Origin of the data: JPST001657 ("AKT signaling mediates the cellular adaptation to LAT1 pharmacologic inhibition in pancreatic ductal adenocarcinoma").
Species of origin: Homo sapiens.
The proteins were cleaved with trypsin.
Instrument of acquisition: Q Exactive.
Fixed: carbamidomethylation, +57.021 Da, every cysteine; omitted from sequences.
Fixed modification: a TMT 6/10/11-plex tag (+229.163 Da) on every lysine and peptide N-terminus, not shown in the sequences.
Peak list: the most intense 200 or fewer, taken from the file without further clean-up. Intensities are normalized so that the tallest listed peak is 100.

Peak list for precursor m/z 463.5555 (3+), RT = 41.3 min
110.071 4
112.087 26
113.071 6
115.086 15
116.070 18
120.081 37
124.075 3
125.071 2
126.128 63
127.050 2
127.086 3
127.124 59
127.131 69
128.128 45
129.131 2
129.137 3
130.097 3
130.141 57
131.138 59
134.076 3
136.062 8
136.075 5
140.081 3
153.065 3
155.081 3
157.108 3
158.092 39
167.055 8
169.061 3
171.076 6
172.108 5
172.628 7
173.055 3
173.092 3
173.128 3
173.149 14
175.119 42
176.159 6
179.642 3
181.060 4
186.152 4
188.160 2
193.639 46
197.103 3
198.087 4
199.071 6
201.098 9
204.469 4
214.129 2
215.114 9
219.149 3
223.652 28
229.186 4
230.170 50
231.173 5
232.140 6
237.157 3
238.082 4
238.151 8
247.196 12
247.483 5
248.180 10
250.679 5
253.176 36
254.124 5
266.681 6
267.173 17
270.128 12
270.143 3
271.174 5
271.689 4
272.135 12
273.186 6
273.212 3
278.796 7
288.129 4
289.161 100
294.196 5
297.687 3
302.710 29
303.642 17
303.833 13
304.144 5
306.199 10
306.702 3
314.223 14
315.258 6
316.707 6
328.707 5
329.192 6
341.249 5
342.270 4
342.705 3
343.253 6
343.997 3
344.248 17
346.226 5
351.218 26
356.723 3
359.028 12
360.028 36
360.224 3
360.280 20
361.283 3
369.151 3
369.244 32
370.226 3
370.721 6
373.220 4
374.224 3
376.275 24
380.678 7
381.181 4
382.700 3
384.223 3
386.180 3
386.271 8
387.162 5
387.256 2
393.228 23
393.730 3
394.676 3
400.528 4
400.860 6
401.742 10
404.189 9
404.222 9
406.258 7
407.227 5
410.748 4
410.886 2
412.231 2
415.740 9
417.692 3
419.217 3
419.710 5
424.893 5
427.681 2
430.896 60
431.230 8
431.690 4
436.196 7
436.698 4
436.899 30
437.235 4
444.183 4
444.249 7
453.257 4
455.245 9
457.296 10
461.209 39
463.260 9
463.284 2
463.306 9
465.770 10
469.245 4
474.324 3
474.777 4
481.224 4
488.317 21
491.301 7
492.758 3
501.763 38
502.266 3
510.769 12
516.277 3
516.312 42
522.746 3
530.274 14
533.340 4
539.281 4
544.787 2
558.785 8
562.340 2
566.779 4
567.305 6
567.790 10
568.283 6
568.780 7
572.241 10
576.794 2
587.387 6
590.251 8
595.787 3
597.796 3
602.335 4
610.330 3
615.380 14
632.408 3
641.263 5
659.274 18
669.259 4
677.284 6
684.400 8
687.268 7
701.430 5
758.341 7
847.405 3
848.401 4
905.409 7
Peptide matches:
- RFVS(+79.97)EGDGGR (prob. 99%)
Mods: phosphorylation on S4; Formula: C52[13C]4H91N17[15N]O21P; Calculated monoisotopic mass: 1387.6448 Da; Intensity explained: 52%; Cleavages seen: 9 of 9; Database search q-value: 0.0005; Protein match: Programmed cell death protein 4 (PDCD4, Q53EL6); Protein positions: 454-463; Organism: Homo sapiens; Measured neutral mass: 1387.645 Da
Annotated peaks: {"112.087": "imm(R-NH3)", "120.081": "imm(F)", "126.128": "tag reporter", "127.124": "tag reporter", "127.131": "tag reporter", "128.128": "tag reporter", "129.131": "tag reporter", "129.137": "tag reporter", "130.141": "tag reporter", "131.138": "tag reporter", "157.108": "y1-H2O", "158.092": "y1-NH3", "173.055": "internal-GD", "175.119": "y1", "193.639": "b1++", "214.129": "y2-H2O", "215.114": "y2-NH3", "230.170": "intact tag", "231.173": "intact tag 13C", "232.140": "y2", "267.173": "b2++", "272.135": "y3-NH3", "289.161": "y3", "316.707": "b3++", "351.218": "b4-H3PO4++", "386.180": "y4-H2O", "386.271": "b1", "387.162": "y4-NH3", "404.189": "y4", "415.740": "b5-H3PO4++", "430.896": "prec-H3PO4+++", "431.230": "prec-H3PO4+++ 13C", "444.183": "y5-NH3", "444.249": "b6-H3PO4++", "461.209": "y5", "501.763": "b7-H3PO4++", "502.266": "b7-H3PO4++ 13C", "516.312": "b2-NH3", "530.274": "b8-H3PO4++", "533.340": "b2", "558.785": "b9-H3PO4++", "572.241": "y6-H2O", "590.251": "y6", "615.380": "b3-NH3", "632.408": "b3", "659.274": "y7-H3PO4", "701.430": "b4-H3PO4", "758.341": "y8-H3PO4", "905.409": "y9-H3PO4"}